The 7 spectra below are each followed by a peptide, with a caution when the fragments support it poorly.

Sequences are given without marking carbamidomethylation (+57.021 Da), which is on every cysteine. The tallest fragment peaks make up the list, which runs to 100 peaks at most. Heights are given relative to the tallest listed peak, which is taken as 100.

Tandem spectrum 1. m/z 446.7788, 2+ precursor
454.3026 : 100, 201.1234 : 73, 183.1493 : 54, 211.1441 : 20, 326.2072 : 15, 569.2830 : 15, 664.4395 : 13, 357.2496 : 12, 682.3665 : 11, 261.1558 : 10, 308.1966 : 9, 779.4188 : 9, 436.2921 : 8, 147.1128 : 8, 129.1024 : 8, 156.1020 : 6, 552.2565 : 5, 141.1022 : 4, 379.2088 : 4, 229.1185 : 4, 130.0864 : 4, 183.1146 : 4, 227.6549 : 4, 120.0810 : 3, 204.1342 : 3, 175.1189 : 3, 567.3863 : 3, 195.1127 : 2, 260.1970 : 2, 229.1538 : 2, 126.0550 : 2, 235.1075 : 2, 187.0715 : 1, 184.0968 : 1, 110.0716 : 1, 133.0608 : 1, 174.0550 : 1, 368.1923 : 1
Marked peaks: 147.1128 (y1); 260.1970 (y2); 357.2496 (y3); 454.3026 (y4); 227.6549 (y4++); 567.3863 (y5); 664.4395 (y6); 229.1185 (b2); 129.1024 (y1-H2O); 130.0864 (y1-NH3); 436.2921 (y4-H2O); 201.1234 (a2); 183.1493 (int(IP-CO)); 195.1127 (int(PP)); 211.1441 (int(IP)); 308.1966 (int(PIP))
Peptide call: DIPIPPLK
ID confidence: very likely, 95%
Modifications: none | Mass error: +0.1 ppm

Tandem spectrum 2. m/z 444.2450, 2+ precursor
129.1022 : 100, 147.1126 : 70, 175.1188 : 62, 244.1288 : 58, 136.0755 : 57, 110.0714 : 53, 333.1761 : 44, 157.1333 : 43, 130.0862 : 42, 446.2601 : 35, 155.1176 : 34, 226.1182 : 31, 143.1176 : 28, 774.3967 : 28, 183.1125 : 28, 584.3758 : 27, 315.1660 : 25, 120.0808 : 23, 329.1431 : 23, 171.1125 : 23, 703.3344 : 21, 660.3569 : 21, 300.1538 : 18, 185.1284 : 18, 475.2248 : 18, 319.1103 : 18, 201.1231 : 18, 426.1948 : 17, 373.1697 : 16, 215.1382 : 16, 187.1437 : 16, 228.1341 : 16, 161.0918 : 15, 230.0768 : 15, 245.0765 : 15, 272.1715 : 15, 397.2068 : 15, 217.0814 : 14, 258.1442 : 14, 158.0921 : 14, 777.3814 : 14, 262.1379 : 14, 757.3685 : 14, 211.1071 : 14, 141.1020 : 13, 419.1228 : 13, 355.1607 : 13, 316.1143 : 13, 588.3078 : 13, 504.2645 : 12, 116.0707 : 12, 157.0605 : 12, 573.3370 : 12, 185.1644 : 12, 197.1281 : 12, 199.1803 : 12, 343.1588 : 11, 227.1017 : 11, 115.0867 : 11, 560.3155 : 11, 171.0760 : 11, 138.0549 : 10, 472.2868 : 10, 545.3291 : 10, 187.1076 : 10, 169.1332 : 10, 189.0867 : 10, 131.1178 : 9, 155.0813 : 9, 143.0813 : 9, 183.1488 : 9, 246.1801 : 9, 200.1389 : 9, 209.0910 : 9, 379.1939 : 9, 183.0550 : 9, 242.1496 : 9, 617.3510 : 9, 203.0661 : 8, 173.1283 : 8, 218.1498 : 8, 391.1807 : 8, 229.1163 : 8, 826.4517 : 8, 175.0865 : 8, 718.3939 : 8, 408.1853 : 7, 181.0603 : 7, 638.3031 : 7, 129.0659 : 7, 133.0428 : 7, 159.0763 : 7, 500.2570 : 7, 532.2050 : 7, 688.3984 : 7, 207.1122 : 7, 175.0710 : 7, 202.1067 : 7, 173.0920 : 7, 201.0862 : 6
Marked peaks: 147.1126 (y1); 333.1761 (y3); 446.2601 (y4); 545.3291 (y5); 660.3569 (y6); 774.3967 (y7); 228.1341 (b2); 343.1588 (b3); 129.1022 (y1-H2O); 130.0862 (y1-NH3); 258.1442 (y2-H2O); 757.3685 (y7-NH3); 211.1071 (b2-NH3); 200.1389 (a2); 315.1660 (a3); 300.1538 (int(LGE)); 329.1431 (int(NDV))
Peptide call: LNDVLGEK
ID confidence: very likely, 95%
Modifications: none | Mass error: -0.6 ppm | Protein: SFRICE_000002 (LOC118263343, A0A2H1VGV9)

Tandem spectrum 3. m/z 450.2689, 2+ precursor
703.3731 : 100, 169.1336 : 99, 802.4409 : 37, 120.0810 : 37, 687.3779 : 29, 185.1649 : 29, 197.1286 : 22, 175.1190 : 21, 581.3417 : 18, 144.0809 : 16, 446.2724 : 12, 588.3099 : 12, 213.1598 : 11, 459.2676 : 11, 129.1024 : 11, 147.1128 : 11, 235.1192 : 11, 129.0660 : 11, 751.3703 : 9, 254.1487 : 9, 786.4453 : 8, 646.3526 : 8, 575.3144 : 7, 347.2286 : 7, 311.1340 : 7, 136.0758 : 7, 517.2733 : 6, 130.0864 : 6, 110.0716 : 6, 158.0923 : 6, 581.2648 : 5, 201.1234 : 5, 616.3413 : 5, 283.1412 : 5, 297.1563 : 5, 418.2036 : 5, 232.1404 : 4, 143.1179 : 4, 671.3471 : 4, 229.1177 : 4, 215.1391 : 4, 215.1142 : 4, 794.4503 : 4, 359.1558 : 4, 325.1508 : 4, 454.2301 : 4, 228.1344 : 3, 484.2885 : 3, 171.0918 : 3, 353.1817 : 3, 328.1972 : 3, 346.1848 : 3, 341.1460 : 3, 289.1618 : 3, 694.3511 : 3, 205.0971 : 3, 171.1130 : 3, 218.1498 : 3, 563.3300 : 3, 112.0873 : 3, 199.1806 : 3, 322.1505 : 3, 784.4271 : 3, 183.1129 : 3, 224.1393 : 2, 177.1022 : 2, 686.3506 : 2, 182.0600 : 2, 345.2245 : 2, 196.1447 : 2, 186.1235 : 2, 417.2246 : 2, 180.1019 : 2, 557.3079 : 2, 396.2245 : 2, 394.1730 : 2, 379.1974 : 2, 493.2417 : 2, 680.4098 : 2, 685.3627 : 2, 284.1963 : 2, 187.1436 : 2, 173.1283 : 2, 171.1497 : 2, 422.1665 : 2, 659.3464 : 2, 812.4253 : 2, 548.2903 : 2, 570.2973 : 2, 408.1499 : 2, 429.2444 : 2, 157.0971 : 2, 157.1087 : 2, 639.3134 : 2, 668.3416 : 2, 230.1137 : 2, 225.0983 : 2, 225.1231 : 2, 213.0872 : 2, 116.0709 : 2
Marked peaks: 175.1190 (y1); 232.1404 (y2); 346.1848 (y3); 459.2676 (y4); 588.3099 (y5); 687.3779 (y6); 786.4453 (y7); 213.1598 (b2); 157.1087 (y1-H2O); 158.0923 (y1-NH3); 215.1142 (y2-NH3); 570.2973 (y5-H2O); 185.1649 (a2); 112.0873 (immonium R-NH3)
Peptide call: LVVEINGR
ID confidence: near certain, 98%
Modifications: none | Mass error: -0.4 ppm

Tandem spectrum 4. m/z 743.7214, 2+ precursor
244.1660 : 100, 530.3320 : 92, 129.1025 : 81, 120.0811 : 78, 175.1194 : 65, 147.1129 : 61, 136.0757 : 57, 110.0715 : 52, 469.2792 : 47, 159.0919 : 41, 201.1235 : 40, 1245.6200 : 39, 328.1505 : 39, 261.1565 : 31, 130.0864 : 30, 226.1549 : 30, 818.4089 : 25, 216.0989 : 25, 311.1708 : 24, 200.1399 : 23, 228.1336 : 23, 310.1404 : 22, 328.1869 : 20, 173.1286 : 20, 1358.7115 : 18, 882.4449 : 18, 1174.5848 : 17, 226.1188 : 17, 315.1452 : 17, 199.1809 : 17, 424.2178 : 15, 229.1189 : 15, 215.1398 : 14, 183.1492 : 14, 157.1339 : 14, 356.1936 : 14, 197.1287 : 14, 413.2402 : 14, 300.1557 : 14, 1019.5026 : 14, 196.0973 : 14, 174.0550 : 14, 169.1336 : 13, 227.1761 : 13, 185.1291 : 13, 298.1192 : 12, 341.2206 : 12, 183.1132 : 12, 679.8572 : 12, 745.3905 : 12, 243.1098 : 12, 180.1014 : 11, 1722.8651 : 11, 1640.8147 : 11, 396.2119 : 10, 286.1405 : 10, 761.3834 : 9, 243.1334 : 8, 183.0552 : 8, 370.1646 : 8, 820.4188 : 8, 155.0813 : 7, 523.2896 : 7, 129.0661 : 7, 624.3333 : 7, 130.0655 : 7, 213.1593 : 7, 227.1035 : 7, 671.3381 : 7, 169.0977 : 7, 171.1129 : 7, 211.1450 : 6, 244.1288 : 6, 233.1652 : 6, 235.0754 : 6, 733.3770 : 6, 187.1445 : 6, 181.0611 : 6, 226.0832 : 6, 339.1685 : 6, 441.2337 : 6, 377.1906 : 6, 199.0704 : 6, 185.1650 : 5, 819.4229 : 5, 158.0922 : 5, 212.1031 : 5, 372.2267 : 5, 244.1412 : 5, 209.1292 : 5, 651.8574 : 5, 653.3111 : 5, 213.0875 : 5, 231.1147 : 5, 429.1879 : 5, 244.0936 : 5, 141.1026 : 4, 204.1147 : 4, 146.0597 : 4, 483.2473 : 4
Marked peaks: none
Peptide call: no peptide assigned

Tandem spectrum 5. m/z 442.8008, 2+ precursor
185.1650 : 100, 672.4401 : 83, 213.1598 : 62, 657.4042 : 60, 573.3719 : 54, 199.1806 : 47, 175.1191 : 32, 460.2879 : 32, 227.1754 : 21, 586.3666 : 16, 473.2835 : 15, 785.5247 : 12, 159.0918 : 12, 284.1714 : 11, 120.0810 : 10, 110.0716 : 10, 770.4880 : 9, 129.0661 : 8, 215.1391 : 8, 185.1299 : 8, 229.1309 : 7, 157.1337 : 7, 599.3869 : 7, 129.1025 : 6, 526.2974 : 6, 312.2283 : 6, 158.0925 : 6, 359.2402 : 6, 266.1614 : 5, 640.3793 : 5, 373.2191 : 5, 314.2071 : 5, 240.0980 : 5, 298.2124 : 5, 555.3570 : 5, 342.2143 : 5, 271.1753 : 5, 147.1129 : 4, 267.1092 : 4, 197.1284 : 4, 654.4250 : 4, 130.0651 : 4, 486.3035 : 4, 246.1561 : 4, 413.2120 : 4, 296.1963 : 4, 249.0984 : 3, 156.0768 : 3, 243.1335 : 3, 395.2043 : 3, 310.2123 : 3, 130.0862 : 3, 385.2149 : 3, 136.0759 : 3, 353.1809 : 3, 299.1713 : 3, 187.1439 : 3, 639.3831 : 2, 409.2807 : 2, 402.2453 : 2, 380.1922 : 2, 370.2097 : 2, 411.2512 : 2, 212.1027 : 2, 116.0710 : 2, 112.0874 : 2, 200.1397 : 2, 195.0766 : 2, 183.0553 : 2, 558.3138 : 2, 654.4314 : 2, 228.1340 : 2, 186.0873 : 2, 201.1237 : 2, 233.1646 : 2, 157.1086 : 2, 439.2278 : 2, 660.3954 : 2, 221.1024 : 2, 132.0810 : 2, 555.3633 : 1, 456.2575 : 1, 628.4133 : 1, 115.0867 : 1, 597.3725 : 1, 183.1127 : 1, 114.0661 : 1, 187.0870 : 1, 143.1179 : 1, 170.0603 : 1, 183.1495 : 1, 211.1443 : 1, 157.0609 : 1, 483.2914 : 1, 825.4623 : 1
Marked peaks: 175.1191 (y1); 246.1561 (y2); 359.2402 (y3); 460.2879 (y4); 573.3719 (y5); 672.4401 (y6); 785.5247 (y7); 213.1598 (b2); 312.2283 (b3); 157.1086 (y1-H2O); 158.0925 (y1-NH3); 229.1309 (y2-NH3); 342.2143 (y3-NH3); 555.3633 (y5-H2O); 654.4314 (y6-H2O); 185.1650 (a2); 157.1337 (int(LA-CO)); 185.1299 (int(LA)); 187.1439 (int(LT-CO)); 197.1284 (int(LT-H2O)); 215.1391 (int(LT)); 296.1963 (int(VLT-H2O)); 314.2071 (int(VLT)); 112.0874 (immonium R-NH3)
Peptide call: VLVLTLAR
ID confidence: near certain, 99%
Modifications: none | Mass error: +1.8 ppm

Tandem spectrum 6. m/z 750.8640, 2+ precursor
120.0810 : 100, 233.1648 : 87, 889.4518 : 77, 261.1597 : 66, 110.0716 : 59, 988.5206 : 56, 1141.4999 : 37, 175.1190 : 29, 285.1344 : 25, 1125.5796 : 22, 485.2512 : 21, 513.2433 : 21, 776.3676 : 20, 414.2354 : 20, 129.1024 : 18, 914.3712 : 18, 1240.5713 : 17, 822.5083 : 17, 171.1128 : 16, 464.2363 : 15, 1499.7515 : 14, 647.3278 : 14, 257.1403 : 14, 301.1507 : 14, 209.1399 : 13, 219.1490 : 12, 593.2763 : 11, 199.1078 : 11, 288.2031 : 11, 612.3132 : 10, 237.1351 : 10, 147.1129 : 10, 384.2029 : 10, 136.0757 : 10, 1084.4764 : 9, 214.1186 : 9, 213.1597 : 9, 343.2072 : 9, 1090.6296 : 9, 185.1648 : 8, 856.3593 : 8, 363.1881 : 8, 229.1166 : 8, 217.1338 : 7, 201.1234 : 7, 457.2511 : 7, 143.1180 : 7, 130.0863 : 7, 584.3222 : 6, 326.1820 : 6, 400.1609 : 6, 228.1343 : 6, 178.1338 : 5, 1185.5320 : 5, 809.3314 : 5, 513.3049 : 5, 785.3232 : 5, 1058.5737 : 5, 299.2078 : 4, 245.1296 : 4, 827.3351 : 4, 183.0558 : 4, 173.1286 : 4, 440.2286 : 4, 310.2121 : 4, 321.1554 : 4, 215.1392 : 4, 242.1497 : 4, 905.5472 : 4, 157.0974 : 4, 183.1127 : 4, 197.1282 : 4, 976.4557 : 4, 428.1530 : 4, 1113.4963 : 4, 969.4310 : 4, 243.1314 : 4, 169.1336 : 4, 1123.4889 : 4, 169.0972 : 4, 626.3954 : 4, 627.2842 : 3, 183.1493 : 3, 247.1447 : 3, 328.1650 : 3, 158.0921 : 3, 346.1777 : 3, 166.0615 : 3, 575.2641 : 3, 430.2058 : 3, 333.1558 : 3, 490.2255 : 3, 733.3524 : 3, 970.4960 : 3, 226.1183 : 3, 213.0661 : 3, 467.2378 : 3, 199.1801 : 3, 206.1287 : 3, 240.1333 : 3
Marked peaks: none
Peptide call: no peptide assigned

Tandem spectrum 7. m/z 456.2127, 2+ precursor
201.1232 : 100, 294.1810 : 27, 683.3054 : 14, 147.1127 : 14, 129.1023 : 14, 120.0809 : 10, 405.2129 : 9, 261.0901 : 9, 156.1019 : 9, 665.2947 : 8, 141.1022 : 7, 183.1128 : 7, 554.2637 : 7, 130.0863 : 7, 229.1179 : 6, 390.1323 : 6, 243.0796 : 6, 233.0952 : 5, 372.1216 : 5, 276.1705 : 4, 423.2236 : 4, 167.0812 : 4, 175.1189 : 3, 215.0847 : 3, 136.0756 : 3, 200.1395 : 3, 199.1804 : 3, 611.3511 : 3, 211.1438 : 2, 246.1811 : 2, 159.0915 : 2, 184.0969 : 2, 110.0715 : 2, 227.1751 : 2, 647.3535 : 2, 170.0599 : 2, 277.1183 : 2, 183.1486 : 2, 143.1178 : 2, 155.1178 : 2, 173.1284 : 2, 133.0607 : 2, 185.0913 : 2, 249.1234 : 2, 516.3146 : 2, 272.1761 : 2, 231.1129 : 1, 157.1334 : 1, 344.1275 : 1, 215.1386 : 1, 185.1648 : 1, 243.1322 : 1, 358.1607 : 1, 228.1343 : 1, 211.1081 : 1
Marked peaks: 147.1127 (y1); 294.1810 (y2); 423.2236 (y3); 554.2637 (y4); 683.3054 (y5); 229.1179 (b2); 358.1607 (b3); 129.1023 (y1-H2O); 130.0863 (y1-NH3); 276.1705 (y2-H2O); 405.2129 (y3-H2O); 665.2947 (y5-H2O); 211.1081 (b2-H2O); 201.1232 (a2); 215.1386 (int(IE-CO)); 233.0952 (int(EM-CO)); 243.0796 (int(EM-H2O)); 243.1322 (int(IE)); 249.1234 (int(EF-CO)); 261.0901 (int(EM)); 277.1183 (int(EF)); 372.1216 (int(EME-H2O)); 390.1323 (int(EME)); 120.0809 (immonium F)
Peptide call: DIEMEFK
ID confidence: very likely, 85%
Modifications: none | Mass error: +0.2 ppm

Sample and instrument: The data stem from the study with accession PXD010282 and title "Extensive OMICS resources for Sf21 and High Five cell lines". Species in the dataset: Spodoptera frugiperda and Trichoplusia ni. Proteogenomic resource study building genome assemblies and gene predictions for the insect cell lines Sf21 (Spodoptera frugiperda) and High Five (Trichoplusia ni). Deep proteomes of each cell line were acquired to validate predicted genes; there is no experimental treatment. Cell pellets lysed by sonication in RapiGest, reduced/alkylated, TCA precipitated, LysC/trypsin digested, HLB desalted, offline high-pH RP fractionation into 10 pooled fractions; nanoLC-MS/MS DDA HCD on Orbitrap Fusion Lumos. The proteins underwent trypsin digestion. Fragment peaks have been charge-reduced to 1+ wherever their charge could be determined.